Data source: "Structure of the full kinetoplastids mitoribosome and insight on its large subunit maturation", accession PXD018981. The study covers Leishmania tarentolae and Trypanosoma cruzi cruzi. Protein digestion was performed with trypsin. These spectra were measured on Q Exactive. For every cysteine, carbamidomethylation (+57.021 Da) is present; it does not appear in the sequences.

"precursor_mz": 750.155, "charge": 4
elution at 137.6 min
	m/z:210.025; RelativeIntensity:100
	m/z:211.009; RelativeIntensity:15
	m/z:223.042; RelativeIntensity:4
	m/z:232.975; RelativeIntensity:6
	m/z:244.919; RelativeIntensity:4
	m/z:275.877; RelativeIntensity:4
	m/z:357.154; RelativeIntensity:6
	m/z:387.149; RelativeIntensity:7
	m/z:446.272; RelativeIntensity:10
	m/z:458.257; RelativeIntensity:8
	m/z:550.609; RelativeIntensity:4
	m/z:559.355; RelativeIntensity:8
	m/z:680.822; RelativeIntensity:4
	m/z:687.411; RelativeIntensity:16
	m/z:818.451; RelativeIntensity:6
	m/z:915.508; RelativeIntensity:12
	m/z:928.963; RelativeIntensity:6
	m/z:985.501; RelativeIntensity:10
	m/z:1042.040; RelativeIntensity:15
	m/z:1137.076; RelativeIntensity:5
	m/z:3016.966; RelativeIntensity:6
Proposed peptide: [Acetyl]-STSSPAAHYTIDTLRGVGLLPMQLALSR (high)
Elemental formula: C131H217N37O41S
Theoretical neutral mass: 2996.5753 Da
Share of listed intensity explained: 38%
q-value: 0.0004
Observed mass: 2996.591 Da
What each peak is:
  387.149 b4-H2O
  446.272 y4
  458.257 y8²⁺
  559.355 y5
  687.411 y6
  818.451 y7
  915.508 y8
  928.963 b18²⁺
  985.501 b19²⁺
  1042.040 b20²⁺